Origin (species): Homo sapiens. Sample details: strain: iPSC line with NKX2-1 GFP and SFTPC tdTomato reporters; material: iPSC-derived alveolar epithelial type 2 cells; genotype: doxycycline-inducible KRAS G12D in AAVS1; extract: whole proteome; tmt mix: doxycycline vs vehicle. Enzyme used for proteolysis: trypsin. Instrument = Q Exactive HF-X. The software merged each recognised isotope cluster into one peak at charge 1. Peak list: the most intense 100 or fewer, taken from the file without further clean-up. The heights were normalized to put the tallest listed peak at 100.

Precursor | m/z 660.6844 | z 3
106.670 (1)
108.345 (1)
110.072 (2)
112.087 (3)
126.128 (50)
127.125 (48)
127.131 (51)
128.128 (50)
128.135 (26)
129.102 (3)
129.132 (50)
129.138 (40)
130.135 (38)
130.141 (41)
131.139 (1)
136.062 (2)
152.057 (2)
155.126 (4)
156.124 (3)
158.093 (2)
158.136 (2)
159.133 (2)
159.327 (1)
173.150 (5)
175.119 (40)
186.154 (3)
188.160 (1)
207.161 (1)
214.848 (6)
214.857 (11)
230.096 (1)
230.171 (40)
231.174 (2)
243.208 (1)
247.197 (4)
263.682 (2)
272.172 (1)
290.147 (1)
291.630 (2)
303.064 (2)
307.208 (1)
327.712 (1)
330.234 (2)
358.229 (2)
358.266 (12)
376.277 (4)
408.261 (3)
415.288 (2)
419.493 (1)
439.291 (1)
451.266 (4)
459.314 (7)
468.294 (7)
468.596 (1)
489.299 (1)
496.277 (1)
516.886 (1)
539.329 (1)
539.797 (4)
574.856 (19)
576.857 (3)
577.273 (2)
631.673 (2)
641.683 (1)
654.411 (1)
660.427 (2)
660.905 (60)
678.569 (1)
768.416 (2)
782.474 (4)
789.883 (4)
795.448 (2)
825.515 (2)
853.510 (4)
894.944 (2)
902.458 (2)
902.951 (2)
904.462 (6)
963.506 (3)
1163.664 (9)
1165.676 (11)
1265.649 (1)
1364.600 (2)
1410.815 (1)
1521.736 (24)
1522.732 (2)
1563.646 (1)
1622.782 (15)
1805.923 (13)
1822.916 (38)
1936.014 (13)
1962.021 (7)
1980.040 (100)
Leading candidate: K[+229.1629]TPC[+57.0215]GEGSK[+229.1629]TWDR
Estimated probability: 55%
Next best: [+229.1629]-KTPC[+57.0215]GEGSK[+229.1629]TWDR, probability 20%
The site of the modification is ambiguous.
Measured neutral mass: 1979.031 Da
What each peak is (first sequence):
175.119 → y1
290.147 → y2
577.273 → y4
539.797 → y7++
1521.736 → y11
1622.782 → y12
459.314 → b2
902.458 → b6
1805.923 → b12
158.093 → y1-NH3
1980.040 → p
112.087 → immonium R-NH3
230.171 → cleaved tag
126.128 → reporter
127.125 → reporter
127.131 → reporter
128.128 → reporter
128.135 → reporter
129.132 → reporter
129.138 → reporter
130.135 → reporter
130.141 → reporter
131.139 → reporter
231.174 → cleaved tag isotope
1522.732 → y11 isotope